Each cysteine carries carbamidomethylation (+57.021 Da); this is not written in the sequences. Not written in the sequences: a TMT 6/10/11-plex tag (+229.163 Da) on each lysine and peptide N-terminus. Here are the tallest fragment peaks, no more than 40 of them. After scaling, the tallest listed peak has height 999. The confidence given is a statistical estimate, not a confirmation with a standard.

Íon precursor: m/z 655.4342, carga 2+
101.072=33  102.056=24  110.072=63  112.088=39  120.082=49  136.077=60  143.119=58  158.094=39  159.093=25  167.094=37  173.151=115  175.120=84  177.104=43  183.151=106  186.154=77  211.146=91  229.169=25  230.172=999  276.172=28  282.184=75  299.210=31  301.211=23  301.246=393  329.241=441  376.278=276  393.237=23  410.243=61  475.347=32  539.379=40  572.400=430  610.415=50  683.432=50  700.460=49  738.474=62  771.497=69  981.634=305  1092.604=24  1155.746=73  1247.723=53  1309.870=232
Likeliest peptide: VPLAQPVK 0.99
Mods: only the fixed ones
Monoisotopic mass: 1308.8535 Da
Precursor mass error: +0.3 ppm
Bond coverage: 6 of 7
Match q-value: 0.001
Precursor neutral mass: 1308.854 Da
Annotated peaks:
101.072=33[Imm-Q]  102.056=24[none]  110.072=63[none]  112.088=39[none]  120.082=49[none]  136.077=60[none]  143.119=58[none]  158.094=39[none]  159.093=25[none]  167.094=37[none]  173.151=115[none]  175.120=84[none]  177.104=43[none]  183.151=106[internal PL-28]  186.154=77[none]  211.146=91[internal PL]  229.169=25[none]  230.172=999[cleaved tag]  276.172=28[none]  282.184=75[internal PLA]  299.210=31[none]  301.211=23[none]  301.246=393[a1]  329.241=441[b1]  376.278=276[y1]  393.237=23[none]  410.243=61[internal PLAQ]  475.347=32[y2]  539.379=40[b3]  572.400=430[y3]  610.415=50[b4]  683.432=50[y4-17]  700.460=49[y4]  738.474=62[b5]  771.497=69[y5]  981.634=305[y7]  1092.604=24[none]  1155.746=73[none]  1247.723=53[none]  1309.870=232[prec]

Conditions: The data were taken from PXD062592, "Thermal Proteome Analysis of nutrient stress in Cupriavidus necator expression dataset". Sample species: Cupriavidus necator H16. Conditions of this sample: strain: H16; material: cells. The digest was prepared with trypsin. Source instrument: Q Exactive. Peaks come from MaxQuant's processed lists, in which most multiply charged fragments are given as 1+.